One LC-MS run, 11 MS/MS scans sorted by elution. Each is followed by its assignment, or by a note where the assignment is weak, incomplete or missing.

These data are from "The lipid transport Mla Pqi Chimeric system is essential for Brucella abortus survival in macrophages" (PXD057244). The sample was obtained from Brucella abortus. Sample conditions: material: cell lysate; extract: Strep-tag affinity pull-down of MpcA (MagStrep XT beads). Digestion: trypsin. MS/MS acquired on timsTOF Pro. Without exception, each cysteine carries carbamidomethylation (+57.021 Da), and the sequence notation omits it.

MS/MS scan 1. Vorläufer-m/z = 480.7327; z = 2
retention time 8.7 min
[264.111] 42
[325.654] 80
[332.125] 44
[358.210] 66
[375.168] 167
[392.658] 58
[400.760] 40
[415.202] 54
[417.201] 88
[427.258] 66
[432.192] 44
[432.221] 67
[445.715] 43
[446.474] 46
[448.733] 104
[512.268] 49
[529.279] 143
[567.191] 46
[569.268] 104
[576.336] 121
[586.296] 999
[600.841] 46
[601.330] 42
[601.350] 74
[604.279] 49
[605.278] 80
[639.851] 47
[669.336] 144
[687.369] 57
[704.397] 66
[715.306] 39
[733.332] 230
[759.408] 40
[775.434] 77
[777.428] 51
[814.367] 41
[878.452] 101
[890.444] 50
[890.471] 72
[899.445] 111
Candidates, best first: none found

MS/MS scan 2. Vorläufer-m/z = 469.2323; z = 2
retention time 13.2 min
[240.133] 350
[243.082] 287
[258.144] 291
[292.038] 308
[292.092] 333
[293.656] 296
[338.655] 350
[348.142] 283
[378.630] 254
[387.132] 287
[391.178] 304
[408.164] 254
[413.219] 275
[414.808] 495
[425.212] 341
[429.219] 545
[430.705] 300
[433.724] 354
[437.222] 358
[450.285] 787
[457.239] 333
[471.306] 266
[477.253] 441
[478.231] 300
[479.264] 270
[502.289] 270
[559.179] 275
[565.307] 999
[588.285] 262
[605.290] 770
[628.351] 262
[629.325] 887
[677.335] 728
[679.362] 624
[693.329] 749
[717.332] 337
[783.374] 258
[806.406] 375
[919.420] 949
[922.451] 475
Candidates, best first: no confident match

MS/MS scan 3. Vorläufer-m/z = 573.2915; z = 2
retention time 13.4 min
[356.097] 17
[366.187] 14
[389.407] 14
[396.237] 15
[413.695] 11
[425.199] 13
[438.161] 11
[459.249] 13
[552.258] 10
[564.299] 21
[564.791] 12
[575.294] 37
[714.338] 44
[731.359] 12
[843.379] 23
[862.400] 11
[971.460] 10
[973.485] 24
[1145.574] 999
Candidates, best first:
- ATIEPMRGDR [0.90]
Chemical formula: C46H80N16O16S | Bond coverage: 3 of 9 | Organism: Brucella abortus
Ions assigned:
366.187,y6(2+)
714.338,y6-NH3
731.359,y6
843.379,y7-NH3
971.460,b9
973.485,y8
1145.574,parent

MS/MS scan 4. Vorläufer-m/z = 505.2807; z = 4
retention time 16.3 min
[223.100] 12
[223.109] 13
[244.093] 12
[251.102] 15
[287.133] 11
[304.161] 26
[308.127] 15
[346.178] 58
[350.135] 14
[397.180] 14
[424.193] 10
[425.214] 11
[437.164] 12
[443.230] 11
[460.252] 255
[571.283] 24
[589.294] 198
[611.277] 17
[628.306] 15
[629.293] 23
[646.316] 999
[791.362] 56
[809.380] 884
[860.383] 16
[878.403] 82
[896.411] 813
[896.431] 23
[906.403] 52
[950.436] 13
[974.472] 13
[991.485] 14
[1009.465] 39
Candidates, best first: not identified
Part of the spectrum fits: ISYGEGVER (2+), giving y2 304.161, y4 460.252, y5 589.294, y6 646.316, y7 809.380, y8 896.411

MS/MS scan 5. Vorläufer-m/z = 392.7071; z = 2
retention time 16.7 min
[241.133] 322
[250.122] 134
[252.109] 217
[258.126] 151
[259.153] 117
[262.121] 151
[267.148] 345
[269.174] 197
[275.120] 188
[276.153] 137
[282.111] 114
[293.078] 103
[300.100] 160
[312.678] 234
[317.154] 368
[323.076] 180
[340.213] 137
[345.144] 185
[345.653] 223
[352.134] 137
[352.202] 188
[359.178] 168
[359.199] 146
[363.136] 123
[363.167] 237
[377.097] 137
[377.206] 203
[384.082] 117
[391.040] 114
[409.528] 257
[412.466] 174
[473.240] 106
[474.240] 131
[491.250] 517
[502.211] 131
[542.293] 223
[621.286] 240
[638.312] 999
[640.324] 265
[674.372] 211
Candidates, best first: unidentified

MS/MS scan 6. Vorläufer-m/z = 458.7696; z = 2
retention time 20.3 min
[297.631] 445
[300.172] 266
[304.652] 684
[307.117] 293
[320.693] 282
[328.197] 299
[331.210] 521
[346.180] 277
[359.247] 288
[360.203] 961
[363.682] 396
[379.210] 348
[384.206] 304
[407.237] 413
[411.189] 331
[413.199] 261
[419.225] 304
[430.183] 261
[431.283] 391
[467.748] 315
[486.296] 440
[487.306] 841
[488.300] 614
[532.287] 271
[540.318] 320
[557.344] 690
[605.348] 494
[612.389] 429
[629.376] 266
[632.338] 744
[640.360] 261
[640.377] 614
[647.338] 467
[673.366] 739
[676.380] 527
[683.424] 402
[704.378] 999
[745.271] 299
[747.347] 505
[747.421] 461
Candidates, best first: not identified

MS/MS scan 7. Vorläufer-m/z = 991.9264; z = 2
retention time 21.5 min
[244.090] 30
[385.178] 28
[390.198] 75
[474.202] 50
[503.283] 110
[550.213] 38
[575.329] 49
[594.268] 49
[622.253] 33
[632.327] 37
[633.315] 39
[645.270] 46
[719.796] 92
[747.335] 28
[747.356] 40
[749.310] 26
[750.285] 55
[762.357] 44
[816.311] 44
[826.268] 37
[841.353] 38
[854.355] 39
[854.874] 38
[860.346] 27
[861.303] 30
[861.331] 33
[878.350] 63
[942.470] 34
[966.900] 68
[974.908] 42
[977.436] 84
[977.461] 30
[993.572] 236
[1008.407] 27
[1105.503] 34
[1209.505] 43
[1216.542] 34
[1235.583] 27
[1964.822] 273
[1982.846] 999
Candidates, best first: no peptide assigned

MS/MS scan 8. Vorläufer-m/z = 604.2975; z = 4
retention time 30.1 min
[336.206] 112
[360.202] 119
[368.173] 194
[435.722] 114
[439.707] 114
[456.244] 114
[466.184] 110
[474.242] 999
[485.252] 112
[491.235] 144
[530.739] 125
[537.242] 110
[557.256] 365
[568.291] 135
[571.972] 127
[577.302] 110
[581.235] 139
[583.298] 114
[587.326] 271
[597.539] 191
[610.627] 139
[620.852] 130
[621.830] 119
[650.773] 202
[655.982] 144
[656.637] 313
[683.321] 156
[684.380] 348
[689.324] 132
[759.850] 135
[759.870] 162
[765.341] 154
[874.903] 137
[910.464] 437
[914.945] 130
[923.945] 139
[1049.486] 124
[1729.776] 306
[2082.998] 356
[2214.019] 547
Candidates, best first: no peptide assigned
Part of the spectrum fits: SLMVHVGGDNYSDKPEPLGGGGAR (4+), giving y6 474.242, b5 568.291, y7 587.326, y8 684.380, b16 1729.776

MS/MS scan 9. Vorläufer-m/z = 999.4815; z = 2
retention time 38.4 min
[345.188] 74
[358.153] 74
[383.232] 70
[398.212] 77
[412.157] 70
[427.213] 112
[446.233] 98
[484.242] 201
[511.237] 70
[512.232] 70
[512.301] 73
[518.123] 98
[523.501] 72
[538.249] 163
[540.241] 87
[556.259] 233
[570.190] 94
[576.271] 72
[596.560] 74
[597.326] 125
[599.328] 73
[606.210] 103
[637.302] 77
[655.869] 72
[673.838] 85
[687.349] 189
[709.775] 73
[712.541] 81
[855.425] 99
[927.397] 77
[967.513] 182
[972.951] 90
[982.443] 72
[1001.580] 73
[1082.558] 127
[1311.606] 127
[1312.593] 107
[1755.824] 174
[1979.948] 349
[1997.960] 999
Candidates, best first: no confident match

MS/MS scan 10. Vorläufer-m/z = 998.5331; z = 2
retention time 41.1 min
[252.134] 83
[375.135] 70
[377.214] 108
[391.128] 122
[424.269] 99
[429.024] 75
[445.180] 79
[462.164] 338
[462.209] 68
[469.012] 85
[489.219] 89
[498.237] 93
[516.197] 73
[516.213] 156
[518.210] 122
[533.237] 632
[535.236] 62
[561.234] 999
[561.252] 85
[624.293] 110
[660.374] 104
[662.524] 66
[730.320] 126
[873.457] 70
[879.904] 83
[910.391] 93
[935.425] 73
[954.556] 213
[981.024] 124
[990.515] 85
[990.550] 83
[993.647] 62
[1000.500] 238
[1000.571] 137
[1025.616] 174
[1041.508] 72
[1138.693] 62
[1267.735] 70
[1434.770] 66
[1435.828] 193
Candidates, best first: unidentified

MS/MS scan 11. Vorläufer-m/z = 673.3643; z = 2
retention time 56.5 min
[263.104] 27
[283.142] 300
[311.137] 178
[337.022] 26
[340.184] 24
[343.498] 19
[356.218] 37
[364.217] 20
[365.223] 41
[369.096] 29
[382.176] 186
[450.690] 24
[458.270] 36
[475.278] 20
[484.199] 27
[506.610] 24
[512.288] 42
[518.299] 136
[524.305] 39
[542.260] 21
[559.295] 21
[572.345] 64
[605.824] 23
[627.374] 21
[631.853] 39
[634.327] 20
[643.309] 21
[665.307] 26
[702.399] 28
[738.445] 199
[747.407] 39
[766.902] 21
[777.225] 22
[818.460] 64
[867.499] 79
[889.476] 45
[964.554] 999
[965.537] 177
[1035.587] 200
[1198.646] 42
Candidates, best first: no reliable match